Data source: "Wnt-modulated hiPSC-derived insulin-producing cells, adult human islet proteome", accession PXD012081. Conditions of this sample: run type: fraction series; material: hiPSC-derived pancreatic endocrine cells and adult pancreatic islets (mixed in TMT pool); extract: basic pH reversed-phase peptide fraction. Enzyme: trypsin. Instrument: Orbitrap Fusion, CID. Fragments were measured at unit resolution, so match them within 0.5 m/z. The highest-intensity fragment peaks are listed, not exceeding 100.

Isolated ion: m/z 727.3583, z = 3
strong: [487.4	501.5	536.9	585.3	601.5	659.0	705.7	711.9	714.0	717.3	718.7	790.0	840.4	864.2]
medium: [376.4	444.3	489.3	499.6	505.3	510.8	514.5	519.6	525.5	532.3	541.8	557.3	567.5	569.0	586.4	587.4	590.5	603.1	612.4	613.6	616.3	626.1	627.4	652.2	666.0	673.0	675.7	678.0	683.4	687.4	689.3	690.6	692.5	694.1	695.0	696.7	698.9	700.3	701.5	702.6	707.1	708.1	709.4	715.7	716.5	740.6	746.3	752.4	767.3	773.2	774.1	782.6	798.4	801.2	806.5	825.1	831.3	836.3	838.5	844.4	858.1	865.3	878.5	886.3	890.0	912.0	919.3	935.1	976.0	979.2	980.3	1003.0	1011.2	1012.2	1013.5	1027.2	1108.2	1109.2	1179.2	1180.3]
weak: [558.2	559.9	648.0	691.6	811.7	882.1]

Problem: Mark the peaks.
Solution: 616.3 y5, 979.2 y8, 1108.2 y9, 1179.2 y10, 541.8 y13^3+, 536.9 b7^2+, 601.5 b8^2+, 840.4 b12^2+, 890.0 b13^2+, 501.5 b6^2+ or y4, 659.0 y11^2+ or b9^2+, 717.3 y6 or b4, 864.2 y7 or b5, 980.3 y8 13C, 1109.2 y9 13C, 1180.3 y10 13C

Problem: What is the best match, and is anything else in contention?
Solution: (+229.16)-DVIC(+57.02)FHAEDFTDVVQR
How sure: 99%

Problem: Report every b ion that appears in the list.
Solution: b7, b8, b12 and b13.

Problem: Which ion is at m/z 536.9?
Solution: Peak at m/z 536.9, assigned b7^2+: the first 7 residues (DVICFHA), charge 2+.